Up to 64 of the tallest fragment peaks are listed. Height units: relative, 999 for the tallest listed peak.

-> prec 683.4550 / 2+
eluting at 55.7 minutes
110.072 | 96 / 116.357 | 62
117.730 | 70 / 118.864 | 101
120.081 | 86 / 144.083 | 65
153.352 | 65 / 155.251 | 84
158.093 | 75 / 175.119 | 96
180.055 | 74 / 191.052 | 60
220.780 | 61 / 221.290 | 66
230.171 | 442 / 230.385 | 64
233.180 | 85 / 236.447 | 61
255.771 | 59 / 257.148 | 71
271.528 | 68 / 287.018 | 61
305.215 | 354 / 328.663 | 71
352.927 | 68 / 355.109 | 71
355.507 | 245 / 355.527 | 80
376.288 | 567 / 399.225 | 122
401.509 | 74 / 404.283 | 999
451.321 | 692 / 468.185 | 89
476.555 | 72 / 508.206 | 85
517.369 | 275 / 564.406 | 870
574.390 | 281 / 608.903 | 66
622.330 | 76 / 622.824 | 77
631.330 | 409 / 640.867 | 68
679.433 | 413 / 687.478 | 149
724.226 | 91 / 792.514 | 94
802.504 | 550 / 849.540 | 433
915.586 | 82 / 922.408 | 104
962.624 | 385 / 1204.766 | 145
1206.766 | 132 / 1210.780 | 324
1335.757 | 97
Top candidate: (tmtpro)-VIGIDLK(tmtpro) (almost certain, 99%)
PTMs: a TMTpro tag on the N-terminus and a TMTpro tag on K7
Matched intensity: 59%
Bonds covered: 6 of 6
Protein: Ferroptosis suppressor protein 1 (Aifm2, Q8BUE4)
Measured neutral mass: 1364.895 Da
Order not shown by the fragments: none
Fragment matches:
110.072 | 96 = unknown / 116.357 | 62 = unknown
117.730 | 70 = unknown / 118.864 | 101 = unknown
120.081 | 86 = unknown / 144.083 | 65 = unknown
153.352 | 65 = unknown / 155.251 | 84 = unknown
158.093 | 75 = unknown / 175.119 | 96 = unknown
180.055 | 74 = unknown / 191.052 | 60 = unknown
220.780 | 61 = unknown / 221.290 | 66 = unknown
230.171 | 442 = unknown / 230.385 | 64 = unknown
233.180 | 85 = unknown / 236.447 | 61 = unknown
255.771 | 59 = unknown / 257.148 | 71 = unknown
271.528 | 68 = unknown / 287.018 | 61 = unknown
305.215 | 354 = intact tag / 328.663 | 71 = unknown
352.927 | 68 = unknown / 355.109 | 71 = unknown
355.507 | 245 = unknown / 355.527 | 80 = unknown
376.288 | 567 = a1+ / 399.225 | 122 = int(IGID)
401.509 | 74 = unknown / 404.283 | 999 = b1+
451.321 | 692 = y1+ / 468.185 | 89 = unknown
476.555 | 72 = unknown / 508.206 | 85 = unknown
517.369 | 275 = b2+ / 564.406 | 870 = y2+
574.390 | 281 = b3+ / 608.903 | 66 = unknown
622.330 | 76 = unknown / 622.824 | 77 = unknown
631.330 | 409 = unknown / 640.867 | 68 = unknown
679.433 | 413 = y3+ / 687.478 | 149 = b4+
724.226 | 91 = unknown / 792.514 | 94 = y4+
802.504 | 550 = b5+ / 849.540 | 433 = y5+
915.586 | 82 = b6+ / 922.408 | 104 = unknown
962.624 | 385 = y6+ / 1204.766 | 145 = unknown
1206.766 | 132 = unknown / 1210.780 | 324 = unknown
1335.757 | 97 = unknown

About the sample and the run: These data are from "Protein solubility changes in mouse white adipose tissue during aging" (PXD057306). Sample from Mus musculus. The sample: run type: fraction series; material: white adipose tissue; fraction: basic pH reverse phase fraction 40. Protein digestion was performed with trypsin. The peptide ions were fragmented by HCD; the mass spectrometer was Q Exactive HF.